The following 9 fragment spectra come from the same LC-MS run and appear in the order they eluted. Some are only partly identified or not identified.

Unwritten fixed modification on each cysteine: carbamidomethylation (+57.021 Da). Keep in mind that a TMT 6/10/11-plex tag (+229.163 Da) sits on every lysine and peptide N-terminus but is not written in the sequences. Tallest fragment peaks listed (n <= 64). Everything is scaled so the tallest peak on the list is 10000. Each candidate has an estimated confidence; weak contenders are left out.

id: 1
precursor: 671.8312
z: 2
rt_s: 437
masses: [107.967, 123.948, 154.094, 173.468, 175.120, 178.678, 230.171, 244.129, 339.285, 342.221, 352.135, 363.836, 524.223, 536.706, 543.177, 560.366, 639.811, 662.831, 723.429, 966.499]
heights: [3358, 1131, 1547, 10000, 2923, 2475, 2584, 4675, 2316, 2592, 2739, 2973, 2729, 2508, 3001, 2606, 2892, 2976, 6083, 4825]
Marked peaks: none
Candidate sequences: none found
Neutral mass: 1341.648 Da

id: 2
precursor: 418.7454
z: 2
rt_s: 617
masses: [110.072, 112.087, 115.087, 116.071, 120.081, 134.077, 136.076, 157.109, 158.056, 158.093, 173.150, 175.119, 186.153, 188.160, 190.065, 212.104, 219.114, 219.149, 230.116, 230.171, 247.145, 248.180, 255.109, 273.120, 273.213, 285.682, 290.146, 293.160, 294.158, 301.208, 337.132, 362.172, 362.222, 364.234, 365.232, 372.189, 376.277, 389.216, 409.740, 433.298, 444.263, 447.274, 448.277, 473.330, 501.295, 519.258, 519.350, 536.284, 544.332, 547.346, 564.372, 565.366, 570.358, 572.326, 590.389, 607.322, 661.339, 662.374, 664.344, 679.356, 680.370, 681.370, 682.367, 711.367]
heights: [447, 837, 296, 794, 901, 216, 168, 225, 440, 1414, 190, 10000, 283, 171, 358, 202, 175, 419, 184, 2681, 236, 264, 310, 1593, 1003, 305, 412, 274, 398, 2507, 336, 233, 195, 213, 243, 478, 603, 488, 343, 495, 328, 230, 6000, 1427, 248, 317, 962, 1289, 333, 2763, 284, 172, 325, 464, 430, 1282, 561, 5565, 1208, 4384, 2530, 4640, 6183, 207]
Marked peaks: none
Candidate sequences: none found
Neutral mass: 835.476 Da

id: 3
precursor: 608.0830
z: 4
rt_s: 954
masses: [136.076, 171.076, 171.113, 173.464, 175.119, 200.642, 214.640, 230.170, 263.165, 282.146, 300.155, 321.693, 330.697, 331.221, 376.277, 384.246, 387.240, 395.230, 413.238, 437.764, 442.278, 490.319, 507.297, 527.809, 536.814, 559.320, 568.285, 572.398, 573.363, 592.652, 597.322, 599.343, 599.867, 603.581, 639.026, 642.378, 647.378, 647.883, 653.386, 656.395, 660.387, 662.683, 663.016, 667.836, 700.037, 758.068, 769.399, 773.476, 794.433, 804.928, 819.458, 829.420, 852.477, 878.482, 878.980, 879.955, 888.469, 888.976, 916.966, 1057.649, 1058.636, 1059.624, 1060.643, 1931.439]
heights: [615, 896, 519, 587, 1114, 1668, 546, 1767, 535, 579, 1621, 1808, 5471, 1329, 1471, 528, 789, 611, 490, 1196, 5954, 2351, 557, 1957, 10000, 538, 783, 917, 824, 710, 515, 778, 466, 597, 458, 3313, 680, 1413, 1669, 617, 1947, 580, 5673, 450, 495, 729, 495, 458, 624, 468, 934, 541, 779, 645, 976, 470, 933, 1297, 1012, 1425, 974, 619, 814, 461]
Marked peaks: none
Candidate sequences: not identified
Neutral mass: 2428.303 Da

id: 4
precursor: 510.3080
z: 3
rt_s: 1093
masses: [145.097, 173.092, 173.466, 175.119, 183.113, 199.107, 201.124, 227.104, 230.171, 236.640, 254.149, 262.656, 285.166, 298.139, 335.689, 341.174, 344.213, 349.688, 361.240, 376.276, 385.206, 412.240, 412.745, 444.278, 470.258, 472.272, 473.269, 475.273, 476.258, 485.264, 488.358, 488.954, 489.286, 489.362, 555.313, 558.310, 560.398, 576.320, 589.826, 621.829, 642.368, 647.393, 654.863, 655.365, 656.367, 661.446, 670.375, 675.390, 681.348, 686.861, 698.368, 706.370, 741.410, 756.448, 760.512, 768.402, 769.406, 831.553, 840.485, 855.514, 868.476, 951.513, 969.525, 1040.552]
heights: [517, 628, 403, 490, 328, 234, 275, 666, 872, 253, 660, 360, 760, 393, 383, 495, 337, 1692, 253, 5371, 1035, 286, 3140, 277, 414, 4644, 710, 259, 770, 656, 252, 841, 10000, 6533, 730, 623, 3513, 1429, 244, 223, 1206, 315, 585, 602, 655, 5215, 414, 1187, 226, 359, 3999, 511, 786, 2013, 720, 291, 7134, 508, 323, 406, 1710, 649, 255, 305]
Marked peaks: y1 +K at 376.276, y2 +L at 489.362, y3 +A at 560.398, y4 +T at 661.446, y5 +V at 760.512, y6 +A at 831.553, b1 +N at 344.213, b2 +Q at 472.272, b4 +PE at 698.368, b5 +A at 769.406, b6 +V at 868.476, b7 +T at 969.525, b8 +A at 1040.552, b4-NH3 at 681.348, b7-H2O at 951.513, a2 at 444.278, a4 at 670.375, a5 at 741.410, a6 at 840.485, TA-CO internal at 145.097, TA internal at 173.092, VT-H2O internal at 183.113, PE-CO internal at 199.107, VT internal at 201.124, PE internal at 227.104, PEA internal at 298.139, whole tag at 230.171
Candidate sequences:
- NQPEAVTALK: near certain
Mods: only the fixed ones | Protein match: Uncharacterized protein (CHLRE_07g327900v5, A0A2K3DJP6) | Neutral mass: 1527.902 Da | Stretches of unproven order: P3-E4

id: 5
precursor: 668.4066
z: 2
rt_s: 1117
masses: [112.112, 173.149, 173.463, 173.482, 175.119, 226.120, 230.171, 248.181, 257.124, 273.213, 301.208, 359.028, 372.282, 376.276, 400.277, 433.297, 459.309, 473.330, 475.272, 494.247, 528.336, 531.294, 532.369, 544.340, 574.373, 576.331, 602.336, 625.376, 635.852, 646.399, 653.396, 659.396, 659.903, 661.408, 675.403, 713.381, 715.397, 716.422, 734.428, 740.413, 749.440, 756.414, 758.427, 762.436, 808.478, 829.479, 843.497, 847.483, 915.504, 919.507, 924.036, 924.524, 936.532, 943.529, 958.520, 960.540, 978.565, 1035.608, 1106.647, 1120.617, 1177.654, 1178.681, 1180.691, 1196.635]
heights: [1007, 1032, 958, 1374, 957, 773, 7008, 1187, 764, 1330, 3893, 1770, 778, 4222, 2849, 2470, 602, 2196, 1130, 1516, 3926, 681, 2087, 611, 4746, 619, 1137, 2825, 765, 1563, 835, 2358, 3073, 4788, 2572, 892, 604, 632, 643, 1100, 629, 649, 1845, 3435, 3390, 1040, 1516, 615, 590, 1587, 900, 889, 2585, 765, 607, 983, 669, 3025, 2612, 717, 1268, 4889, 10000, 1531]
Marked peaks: y1 +K at 376.276, y3 +PT at 574.373, y4 +S at 661.408, y5 +F at 808.478, y6 +Q at 936.532, y7 +V at 1035.608, b1 +A at 301.208, b2 +V at 400.277, b3 +Q at 528.336, b4 +F at 675.403, b5 +S at 762.436, b7 +PT at 960.540, y2-H2O at 459.309, y6-NH3 at 919.507, a1 at 273.213, a2 at 372.282, parent-H2O 2+ at 659.396, whole tag at 230.171, parent-H2O 2+ M+1 at 659.903
Candidate sequences:
- AVQFSPTK: very likely
Mods: only the fixed ones | Protein match: Uncharacterized protein (CHLRE_06g289000v5, A0A2K3DQ51) | Neutral mass: 1334.799 Da | Stretches of unproven order: P6-T7

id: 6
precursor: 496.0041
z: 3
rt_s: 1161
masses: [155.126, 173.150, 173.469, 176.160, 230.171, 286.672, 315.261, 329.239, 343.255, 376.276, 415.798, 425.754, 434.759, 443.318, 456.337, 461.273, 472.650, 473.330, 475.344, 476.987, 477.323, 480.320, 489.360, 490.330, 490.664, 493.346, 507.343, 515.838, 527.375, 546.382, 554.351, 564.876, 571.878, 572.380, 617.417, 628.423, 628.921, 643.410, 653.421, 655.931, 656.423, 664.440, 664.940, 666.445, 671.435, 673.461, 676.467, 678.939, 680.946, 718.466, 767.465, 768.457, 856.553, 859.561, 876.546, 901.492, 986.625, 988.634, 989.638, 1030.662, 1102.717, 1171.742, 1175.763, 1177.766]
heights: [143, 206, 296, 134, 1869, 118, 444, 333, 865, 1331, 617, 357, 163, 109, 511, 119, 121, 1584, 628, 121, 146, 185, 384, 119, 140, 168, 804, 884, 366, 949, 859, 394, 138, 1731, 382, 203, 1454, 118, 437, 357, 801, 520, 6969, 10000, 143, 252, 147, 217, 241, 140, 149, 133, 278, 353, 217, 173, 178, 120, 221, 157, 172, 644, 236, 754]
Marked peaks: y1 +K at 376.276, y2 +P at 473.330, y3 2+ +K at 415.798, y4 2+ +E at 480.320, y5 +A at 1030.662, y5 2+ at 515.838, y6 2+ +L at 572.380, b1 +L at 343.255, b2 +L at 456.337, b3 +A at 527.375, b4 +E at 656.423, b5 2+ +K at 507.343, a1 at 315.261, a4 at 628.423, parent-NH3 3+ at 490.330, LAEK internal at 671.435, whole tag at 230.171, parent-NH3 3+ M+1 at 490.664
Candidate sequences:
- LLAEKPK: very likely
Mods: only the fixed ones | Protein match: Uncharacterized protein (CHLRE_17g709950v5, A0A2K3CPK4) | Neutral mass: 1484.990 Da | Stretches of unproven order: none

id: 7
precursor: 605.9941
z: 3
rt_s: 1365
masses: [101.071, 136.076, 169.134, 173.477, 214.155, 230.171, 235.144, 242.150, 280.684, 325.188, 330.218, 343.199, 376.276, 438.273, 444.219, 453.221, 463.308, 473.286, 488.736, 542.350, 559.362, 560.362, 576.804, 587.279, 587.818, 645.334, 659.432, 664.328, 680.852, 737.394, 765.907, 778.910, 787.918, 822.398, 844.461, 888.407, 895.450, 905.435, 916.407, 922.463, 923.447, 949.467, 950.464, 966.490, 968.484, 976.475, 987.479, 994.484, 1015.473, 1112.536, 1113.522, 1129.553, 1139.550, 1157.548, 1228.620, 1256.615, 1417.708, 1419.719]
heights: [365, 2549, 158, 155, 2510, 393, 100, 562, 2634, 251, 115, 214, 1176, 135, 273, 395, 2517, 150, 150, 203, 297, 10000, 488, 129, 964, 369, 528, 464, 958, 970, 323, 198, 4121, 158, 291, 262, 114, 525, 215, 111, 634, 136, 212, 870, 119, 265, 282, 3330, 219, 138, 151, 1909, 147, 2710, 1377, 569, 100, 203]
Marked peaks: none
Candidate sequences: unidentified
Neutral mass: 1814.960 Da

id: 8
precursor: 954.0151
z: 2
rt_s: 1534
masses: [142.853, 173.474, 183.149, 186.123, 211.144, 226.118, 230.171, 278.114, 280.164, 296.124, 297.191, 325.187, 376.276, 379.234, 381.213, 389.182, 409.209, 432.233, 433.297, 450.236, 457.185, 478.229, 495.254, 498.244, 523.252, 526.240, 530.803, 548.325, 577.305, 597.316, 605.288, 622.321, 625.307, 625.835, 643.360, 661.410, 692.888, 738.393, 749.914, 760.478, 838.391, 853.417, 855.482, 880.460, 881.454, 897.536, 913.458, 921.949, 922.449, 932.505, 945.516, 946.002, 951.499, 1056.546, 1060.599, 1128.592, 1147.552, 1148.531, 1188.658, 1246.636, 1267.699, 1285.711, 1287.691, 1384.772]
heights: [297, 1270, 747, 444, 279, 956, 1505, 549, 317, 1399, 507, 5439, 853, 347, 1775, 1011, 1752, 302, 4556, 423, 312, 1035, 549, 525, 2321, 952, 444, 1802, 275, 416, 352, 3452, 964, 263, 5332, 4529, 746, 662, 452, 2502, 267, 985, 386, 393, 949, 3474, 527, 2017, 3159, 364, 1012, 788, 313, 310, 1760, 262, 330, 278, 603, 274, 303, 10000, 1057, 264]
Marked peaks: none
Candidate sequences: none found
Neutral mass: 1906.016 Da

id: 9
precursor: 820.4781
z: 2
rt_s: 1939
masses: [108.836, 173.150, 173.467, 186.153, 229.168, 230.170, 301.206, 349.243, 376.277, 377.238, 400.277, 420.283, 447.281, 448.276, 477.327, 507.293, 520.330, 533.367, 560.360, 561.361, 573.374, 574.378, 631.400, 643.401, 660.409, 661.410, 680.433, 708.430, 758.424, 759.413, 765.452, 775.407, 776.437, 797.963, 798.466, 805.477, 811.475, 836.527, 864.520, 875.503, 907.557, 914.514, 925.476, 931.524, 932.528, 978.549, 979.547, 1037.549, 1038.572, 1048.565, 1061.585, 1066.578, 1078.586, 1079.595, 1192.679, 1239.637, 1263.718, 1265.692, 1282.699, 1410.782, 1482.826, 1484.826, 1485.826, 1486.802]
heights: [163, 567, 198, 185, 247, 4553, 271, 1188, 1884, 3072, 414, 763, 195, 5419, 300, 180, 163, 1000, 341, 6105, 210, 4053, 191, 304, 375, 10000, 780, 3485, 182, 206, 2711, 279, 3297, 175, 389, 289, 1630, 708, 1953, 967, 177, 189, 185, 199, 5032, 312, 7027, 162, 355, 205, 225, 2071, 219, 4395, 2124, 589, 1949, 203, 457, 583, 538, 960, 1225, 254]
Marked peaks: y1 +K at 376.277, y2 +T at 477.327, y3 +P at 574.378, y4 +S at 661.410, y5 +D at 776.437, y6 +V at 875.503, y7 +G at 932.528, y8 +F at 1079.595, y9 +L at 1192.679, y10 +A at 1263.718, b1 +F at 377.238, b2 +A at 448.276, b3 +L at 561.361, b4 +F at 708.430, b5 +G at 765.452, b6 +V at 864.520, b7 +D at 979.547, b8 +S at 1066.578, y4-H2O at 643.401, y5-H2O at 758.424, y5-NH3 at 759.413, y7-H2O at 914.514, y8-H2O at 1061.585, b8-H2O at 1048.565, a1 at 349.243, a2 at 420.283, a3 at 533.367, a4 at 680.433, a6 at 836.527, parent-H2O 2+ at 811.475, whole tag at 230.170
Candidate sequences:
- FALFGVDSPTK: near certain
Mods: only the fixed ones | Protein match: Chitinase (CHLRE_10g458350v5, A0A2K3DBP7) | Neutral mass: 1638.942 Da | Stretches of unproven order: none

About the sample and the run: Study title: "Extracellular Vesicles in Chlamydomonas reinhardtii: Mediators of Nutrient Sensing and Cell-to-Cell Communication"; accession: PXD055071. The origin of the sample is Chlamydomonas reinhardtii. Cells grown in TAP or nitrogen-free TAP under continuous light at 25 °C; extracellular vesicles isolated from culture medium and proteins analysed by LC-MS/MS on an Orbitrap Fusion. Conditions of this sample: material: extracellular vesicles from culture medium. Proteins were proteolysed with trypsin. For these measurements the instrument was Orbitrap Fusion and fragmentation was done by HCD.